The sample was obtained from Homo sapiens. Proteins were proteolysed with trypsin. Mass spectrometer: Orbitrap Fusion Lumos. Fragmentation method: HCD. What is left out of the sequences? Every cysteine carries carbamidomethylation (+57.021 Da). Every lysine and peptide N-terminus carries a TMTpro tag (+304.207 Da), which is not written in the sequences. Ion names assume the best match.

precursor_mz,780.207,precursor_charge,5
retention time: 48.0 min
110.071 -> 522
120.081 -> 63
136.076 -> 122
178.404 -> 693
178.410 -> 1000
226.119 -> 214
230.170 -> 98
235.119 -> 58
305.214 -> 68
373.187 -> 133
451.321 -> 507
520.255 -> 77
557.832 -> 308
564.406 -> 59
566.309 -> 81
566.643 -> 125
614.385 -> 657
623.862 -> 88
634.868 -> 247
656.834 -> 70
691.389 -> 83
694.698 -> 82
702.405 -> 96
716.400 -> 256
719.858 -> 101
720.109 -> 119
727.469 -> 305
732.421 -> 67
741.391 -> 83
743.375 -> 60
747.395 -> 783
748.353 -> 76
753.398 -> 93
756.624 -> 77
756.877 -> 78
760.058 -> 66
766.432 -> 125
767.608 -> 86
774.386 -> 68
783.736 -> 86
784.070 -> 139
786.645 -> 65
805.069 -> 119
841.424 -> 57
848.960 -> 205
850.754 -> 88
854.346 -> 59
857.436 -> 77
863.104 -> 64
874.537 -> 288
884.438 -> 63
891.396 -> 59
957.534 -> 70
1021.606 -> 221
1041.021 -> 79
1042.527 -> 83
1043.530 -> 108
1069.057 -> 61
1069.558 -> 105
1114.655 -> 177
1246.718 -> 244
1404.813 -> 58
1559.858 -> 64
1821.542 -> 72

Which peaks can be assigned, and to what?
451.321 [y1 +K] | 614.385 [y2 +Y] | 727.469 [y3 +I] | 874.537 [y4 +F] | 1021.606 [y5 +F] | 1246.718 [y7 +PQ] | 623.862 [y7 2+] | 1114.655 [b8] | 557.832 [b8 2+] | 634.868 [b10 2+ +PG] | 716.400 [b11 2+ +Y] | 1559.858 [b12 +Q] | 848.960 [b13 2+ +H] | 566.309 [b13 3+] | 743.375 [b18 3+] | 805.069 [b20 3+ +NA] | 850.754 [b21 3+ +H] | 884.438 [b22 3+ +T] | 1043.530 [y15-H2O 2+] | 226.119 [int(PQ)] | 235.119 [int(HP)] | 373.187 [int(PQF)] | 520.255 [int(PQFF)] | 110.071 [immonium H] | 120.081 [immonium F] | 136.076 [immonium Y] | 305.214 [whole tag] | 566.643 [b13 3+ isotope]

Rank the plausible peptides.
VSRPEAAVPGYQHPSEAM[Oxidation]NAHTPQFFIYK (confident, 99%)

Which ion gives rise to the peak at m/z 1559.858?
Peak at m/z 1559.858, assigned b12: the first 12 residues (VSRPEAAVPGYQ), charge 1+.

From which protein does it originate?
Ubiquitin carboxyl-terminal hydrolase 19 (USP19, O94966), residues 965 to 993.

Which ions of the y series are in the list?
y1, y2, y3, y4, y5 and y7.